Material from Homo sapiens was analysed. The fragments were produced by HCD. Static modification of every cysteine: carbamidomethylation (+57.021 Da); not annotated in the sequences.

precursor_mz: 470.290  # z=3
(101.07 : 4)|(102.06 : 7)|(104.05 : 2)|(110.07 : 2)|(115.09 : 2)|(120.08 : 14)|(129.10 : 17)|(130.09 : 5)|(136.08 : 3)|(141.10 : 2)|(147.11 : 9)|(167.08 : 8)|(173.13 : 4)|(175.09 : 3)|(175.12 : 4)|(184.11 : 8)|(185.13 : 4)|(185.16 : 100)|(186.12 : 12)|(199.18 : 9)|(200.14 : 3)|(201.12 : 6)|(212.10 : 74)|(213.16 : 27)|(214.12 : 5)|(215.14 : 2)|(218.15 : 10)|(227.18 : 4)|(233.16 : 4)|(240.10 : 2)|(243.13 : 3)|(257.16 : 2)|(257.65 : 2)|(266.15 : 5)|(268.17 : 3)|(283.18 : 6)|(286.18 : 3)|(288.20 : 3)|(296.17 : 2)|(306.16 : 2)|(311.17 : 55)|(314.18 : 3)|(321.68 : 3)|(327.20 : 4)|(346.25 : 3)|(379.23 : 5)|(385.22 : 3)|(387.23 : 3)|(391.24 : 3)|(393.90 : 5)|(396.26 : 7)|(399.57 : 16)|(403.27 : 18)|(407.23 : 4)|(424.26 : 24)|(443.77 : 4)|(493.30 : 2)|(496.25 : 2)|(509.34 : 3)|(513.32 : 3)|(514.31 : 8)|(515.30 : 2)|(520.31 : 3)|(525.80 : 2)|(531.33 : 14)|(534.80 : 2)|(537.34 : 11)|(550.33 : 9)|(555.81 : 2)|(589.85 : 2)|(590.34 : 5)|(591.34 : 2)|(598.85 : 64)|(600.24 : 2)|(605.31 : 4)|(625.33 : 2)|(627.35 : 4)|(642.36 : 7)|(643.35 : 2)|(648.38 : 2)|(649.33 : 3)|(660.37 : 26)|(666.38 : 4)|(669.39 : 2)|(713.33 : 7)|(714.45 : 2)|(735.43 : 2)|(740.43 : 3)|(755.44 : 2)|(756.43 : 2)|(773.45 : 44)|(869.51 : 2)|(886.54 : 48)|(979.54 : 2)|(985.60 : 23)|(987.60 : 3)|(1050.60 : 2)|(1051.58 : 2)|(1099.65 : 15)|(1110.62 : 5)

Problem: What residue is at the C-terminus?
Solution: The residue is lysine (K).

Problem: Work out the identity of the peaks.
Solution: 147.11 -> y_1; 218.15 -> y_2; 346.25 -> y_3; 403.27 -> y_4; 531.33 -> y_5; 660.37 -> y_6; 773.45 -> y_7; 387.23 -> y_7(2+); 886.54 -> y_8; 443.77 -> y_8(2+); 985.60 -> y_9; 493.30 -> y_9(2+); 1099.65 -> y_10; 550.33 -> y_10(2+); 598.85 -> y_11(2+); 399.57 -> y_11(3+); 648.38 -> y_12(2+); 213.16 -> b_2; 424.26 -> b_4; 129.10 -> y_1-H2O; 130.09 -> y_1-NH3; 200.14 -> y_2-H2O; 201.12 -> y_2-NH3; 257.65 -> y_5-NH3(2+); 642.36 -> y_6-H2O; 321.68 -> y_6-H2O(2+); 755.44 -> y_7-H2O; 756.43 -> y_7-NH3; 869.51 -> y_8-NH3; 589.85 -> y_11-H2O(2+); 590.34 -> y_11-NH3(2+); 407.23 -> b_4-NH3; 185.16 -> a_2; 396.26 -> a_4; 184.11 -> int(PN-CO); 186.12 -> int(GK); 199.18 -> int(LL-CO); 212.10 -> int(PN); 214.12 -> int(NV); 215.14 -> int(LE-CO); 227.18 -> int(LL); 243.13 -> int(LE); 257.16 -> int(GKA); 311.17 -> int(VPN); 314.18 -> int(QGK); 327.20 -> int(NVL); 385.22 -> int(QGKA); 537.34 -> int(PNVLL); 666.38 -> int(PNVLLE); 101.07 -> imm. Q; 102.06 -> imm. E

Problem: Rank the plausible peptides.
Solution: IVPNVLLEQGKAK
Reliability: very strong